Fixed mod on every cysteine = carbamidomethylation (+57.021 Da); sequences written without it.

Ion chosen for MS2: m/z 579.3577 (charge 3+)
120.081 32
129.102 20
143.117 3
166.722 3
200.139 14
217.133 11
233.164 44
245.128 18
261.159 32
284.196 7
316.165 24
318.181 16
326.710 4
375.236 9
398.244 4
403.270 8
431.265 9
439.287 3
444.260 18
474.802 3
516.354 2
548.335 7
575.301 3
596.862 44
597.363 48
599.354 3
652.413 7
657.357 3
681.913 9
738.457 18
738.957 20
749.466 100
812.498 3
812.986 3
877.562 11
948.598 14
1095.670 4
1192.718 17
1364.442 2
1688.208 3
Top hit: IFLGIPFAKPPLGPLR
Reliability: 99%
Modifications: none | Elemental formula: C87H138N20O17 | Mass error: -2.1 ppm | Share of listed intensity explained: 91% | Cleavages seen: 9 of 15 | Protein match: Liver carboxylesterase 1 (CES1, P23141) | Residues: 49-64 | Taxon: Homo sapiens
Annotation: y6 (652.41); y6²⁺ (326.71); y7 (749.47); y7²⁺ (375.24); y8 (877.56); y8²⁺ (439.29); y9 (948.60); y9²⁺ (474.80); y10 (1095.67); y10²⁺ (548.34); y11 (1192.72); y11²⁺ (596.86); y13²⁺ (681.91); y14²⁺ (738.46); b2 (261.16); b4 (431.27); a2 (233.16); a4 (403.27); internal AK (200.14); internal PF-CO (217.13); internal PF (245.13); internal LGI (284.20); internal PFA (316.17); internal FLG (318.18); internal PFAK (444.26); immonium F (120.08); y11²⁺ 13C (597.36); y14²⁺ 13C (738.96)

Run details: Taxonomy: Homo sapiens. Conditions of this sample: clinical group: histologically normal; time: adult; material: lung; extract: SDS-PAGE gel protein fractionation; method: gel fractionation, LTQ Orbitrap Velos; fraction: 25. Method used for fragmentation: HCD.